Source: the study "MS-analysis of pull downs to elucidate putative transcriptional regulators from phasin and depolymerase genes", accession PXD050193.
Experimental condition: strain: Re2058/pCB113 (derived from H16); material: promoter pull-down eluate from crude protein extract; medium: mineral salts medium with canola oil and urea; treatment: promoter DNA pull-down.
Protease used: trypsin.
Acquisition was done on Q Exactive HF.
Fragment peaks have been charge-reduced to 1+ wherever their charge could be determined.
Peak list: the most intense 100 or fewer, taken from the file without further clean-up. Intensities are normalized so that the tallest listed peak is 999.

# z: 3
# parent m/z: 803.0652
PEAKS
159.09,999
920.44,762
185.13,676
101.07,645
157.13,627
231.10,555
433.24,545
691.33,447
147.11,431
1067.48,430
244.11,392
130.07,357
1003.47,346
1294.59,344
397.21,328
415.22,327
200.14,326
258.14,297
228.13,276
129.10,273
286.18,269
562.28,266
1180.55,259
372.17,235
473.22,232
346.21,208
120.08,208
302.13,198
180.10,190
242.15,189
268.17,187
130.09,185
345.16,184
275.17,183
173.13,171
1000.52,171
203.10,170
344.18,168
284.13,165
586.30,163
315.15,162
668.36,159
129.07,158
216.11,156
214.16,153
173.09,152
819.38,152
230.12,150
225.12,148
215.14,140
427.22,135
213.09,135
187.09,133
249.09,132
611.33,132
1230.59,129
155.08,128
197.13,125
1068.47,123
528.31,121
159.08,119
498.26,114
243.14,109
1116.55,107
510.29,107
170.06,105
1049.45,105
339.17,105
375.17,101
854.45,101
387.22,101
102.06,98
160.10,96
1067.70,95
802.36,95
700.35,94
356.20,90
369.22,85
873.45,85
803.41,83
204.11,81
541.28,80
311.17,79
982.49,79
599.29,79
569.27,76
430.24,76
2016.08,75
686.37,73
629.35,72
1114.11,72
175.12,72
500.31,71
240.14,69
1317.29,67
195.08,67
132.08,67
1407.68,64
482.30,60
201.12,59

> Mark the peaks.
- 101.07: Q immonium
- 102.06: E immonium
- 129.10: y1-H2O
- 130.09: y1-NH3
- 147.11: y1
- 155.08: internal-AT-H2O
- 157.13: a2
- 159.08: internal-TG
- 159.09: W immonium
- 160.10: W immonium iso1
- 173.09: internal-AT
- 185.13: b2
- 197.13: internal-LT-H2O
- 200.14: internal-IN-CO
- 203.10: internal-TE-CO
- 213.09: internal-TE-H2O
- 214.16: internal-QI-CO
- 215.14: internal-LT
- 216.11: internal-GW-CO
- 225.12: internal-EL-H2O
- 228.13: internal-IN
- 230.12: internal-TQ
- 231.10: internal-TE
- 242.15: internal-QI
- 243.14: internal-EL
- 244.11: internal-GW
- 249.09: internal-M(ox)T
- 258.14: y2-NH3
- 268.17: b3-H2O
- 275.17: y2
- 284.13: internal-ATE-H2O
- 286.18: b3
- 302.13: internal-ATE
- 315.15: internal-WQ
- 344.18: internal-TEL
- 345.16: internal-TGW
- 346.21: y3
- 356.20: internal-QIN
- 372.17: internal-GWQ
- 375.17: internal-NIM(ox)
- 387.22: a4
- 397.21: b4-H2O
- 415.22: b4
- 433.24: y4
- 473.22: internal-TGWQ
- 500.31: a5
- 510.29: b5-H2O
- 528.31: b5
- 562.28: y5
- 611.33: b6-H2O
- 629.35: b6
- 668.36: b7-H2O
- 686.37: b7
- 691.33: y6
- 819.38: y7
- 854.45: b8-H2O
- 920.44: y8
- 1000.52: b9
- 1003.47: y9-CH4SO
- 1049.45: y9-H2O
- 1067.48: y9
- 1116.55: y10-CH4SO
- 1180.55: y10
- 1230.59: y11-CH4SO
- 1294.59: y11
- 1407.68: y12

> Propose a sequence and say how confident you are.
LATELTGWQINIM(ox)TQEESAQK
Confidence in the match: almost certain

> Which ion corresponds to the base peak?
The m/z 159.09 peak is W immonium, meaning the immonium ion of tryptophan.